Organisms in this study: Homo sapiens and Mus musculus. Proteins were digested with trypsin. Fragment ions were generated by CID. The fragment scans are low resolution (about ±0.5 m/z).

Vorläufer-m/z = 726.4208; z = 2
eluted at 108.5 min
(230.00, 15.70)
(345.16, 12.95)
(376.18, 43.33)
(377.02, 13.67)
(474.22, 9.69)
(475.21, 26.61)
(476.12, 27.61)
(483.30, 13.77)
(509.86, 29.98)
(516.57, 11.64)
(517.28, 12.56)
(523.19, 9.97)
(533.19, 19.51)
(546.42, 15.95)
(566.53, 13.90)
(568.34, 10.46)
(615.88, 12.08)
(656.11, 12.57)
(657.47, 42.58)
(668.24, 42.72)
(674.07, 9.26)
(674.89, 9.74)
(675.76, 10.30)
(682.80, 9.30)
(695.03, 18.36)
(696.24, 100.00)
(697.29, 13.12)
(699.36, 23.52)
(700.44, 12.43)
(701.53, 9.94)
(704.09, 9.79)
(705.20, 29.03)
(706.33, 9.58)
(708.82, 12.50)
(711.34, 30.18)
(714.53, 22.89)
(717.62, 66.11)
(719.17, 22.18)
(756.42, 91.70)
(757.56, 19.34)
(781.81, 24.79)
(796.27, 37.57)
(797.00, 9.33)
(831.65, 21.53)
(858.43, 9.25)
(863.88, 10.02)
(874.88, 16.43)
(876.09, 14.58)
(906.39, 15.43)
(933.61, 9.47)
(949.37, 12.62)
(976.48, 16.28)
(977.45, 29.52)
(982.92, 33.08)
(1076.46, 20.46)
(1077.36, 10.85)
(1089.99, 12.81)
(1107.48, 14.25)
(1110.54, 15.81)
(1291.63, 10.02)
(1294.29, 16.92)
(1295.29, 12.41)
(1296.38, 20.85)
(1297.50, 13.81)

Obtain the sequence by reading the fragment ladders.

At charge 2+, a precursor m/z of 726.4208 gives a neutral mass of 1450.827 Da.

Take water plus a proton (19.018) as the start and read the y series from the C-terminus:
y1 376.18: +357.16 = K(+229.16)
y2 475.21: +99.03 = V
y3 546.42: +71.21 = A
y5 756.42: +210.00 = maybe L/I + P; order not shown
y7 976.48: +220.06 = maybe G + Y; order not shown
y8 1107.48: +131.00 = M
Delta mass, final y ion to intact peptide (MH+): 344.35 = D with the terminal +229.16

Take a proton (1.007) as the start and read the b series from the N-terminus:
b1 345.16: +344.15 = D with the terminal +229.16
b2 476.12: +130.96 = M
b3 533.19: +57.07 = G
b4 696.24: +163.05 = Y
b6 906.39: +210.15 = maybe L/I + P; order not shown
b7 977.45: +71.06 = A
b8 1076.46: +99.01 = V
Last b ion to whole peptide (MH+, less water): 357.36 = K(+229.16)

What the steps support is (tmt)-DMGY[210.15]AVK(tmt); they leave the rest open.

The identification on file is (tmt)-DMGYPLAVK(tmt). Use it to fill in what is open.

210.15 = PL (calculated 210.137)
The peptide's calculated mass is 1450.826 Da.

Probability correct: 99%
Fragment ions: 345.16 [b1]; 376.18 [y1]; 377.02 [y1 M+1]; 475.21 [y2]; 476.12 [b2]; 533.19 [b3]; 546.42 [y3]; 668.24 [a4]; 696.24 [b4]; 697.29 [b4 M+1]; 717.62 [parent-H2O++]; 756.42 [y5]; 757.56 [y5 M+1]; 906.39 [b6]; 949.37 [a7]; 976.48 [y7]; 977.45 [b7]; 1076.46 [b8]; 1077.36 [b8 M+1]; 1107.48 [y8]